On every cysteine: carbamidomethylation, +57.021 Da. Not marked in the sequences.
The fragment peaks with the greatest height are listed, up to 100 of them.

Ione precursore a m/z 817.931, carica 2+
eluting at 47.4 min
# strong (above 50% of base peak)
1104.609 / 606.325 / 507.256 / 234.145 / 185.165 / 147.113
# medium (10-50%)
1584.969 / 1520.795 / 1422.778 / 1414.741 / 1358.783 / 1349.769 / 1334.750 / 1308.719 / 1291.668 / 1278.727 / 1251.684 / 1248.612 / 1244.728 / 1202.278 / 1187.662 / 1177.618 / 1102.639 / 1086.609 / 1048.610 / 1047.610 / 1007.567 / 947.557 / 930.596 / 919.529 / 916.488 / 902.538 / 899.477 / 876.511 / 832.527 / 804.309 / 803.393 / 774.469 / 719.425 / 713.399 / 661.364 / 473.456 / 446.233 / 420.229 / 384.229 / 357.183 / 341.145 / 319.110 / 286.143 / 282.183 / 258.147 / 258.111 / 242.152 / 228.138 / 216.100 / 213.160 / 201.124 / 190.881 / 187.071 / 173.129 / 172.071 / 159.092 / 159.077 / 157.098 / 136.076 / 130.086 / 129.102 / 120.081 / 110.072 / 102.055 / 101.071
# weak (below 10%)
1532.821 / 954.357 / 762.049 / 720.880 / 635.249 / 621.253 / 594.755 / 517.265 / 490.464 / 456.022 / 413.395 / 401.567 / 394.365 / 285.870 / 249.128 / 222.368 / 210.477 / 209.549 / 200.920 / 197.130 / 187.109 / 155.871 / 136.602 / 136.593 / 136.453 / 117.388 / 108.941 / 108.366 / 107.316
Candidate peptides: {"LVNGM(ox)GQSLIVSWSK": "99%"}
Modifications: oxidation on M5
Theoretical neutral mass: 1633.8498 Da
Matched intensity: 33%
Backbone bonds with an ion: 9 of 14
Protein: Exportin-T (XPOT, O43592)
Protein's organism: Homo sapiens
Observed mass: 1633.847 Da
Annotated peaks:
- 101.071: immonium Q
- 129.102: y1-H2O
- 130.086: y1-NH3
- 147.113: y1
- 159.092: immonium W
- 185.165: a2
- 213.160: b2
- 234.145: y2
- 319.110: internal-NGM(ox)
- 384.229: b4
- 420.229: y3
- 507.256: y4
- 606.325: y5
- 919.529: y8
- 1086.609: y10-H2O
- 1104.609: y10

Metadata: Origin (species): Homo sapiens. enzyme=trypsin. Method used for fragmentation: HCD.